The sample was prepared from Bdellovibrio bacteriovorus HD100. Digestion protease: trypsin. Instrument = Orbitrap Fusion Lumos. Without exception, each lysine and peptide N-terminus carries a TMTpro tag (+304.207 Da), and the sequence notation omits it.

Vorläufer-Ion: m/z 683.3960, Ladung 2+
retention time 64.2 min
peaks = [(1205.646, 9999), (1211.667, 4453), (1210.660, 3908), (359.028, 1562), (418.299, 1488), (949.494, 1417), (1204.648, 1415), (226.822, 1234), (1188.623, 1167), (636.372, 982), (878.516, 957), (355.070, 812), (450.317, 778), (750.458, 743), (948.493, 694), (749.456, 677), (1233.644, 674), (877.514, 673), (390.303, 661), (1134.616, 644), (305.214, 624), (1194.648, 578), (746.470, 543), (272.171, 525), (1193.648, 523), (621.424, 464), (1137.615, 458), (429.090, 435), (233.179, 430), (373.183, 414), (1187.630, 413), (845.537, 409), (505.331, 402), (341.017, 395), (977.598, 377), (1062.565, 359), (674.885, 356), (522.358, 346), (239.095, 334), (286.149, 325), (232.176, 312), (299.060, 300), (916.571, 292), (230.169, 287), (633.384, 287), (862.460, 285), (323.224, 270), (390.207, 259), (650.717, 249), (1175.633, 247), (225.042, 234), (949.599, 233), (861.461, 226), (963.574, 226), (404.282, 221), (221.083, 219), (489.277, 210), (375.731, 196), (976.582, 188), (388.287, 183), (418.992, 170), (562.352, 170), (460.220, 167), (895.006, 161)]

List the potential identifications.
  ISMLQVSQR: near certain, 99%

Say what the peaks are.
y2-NH3 286.149
whole tag 305.214
y3-NH3 373.183
y3 390.207
a1 390.303
b1 418.299
y4 489.277
b2 505.331
b3 636.372
p-NH3^2 674.885
b4 749.456
y7 861.461
b5 877.514
y8 948.493
b6 976.582

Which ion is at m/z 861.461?
The m/z 861.461 peak is y7, meaning the last 7 residues (MLQVSQR), charge 1+.

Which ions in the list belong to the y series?
y3, y4, y7 and y8.

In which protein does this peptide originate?
NolG efflux transporter (AZI85_16485, A0A150WTN4), residues 197 to 205; number of other genes with the same peptide: 2.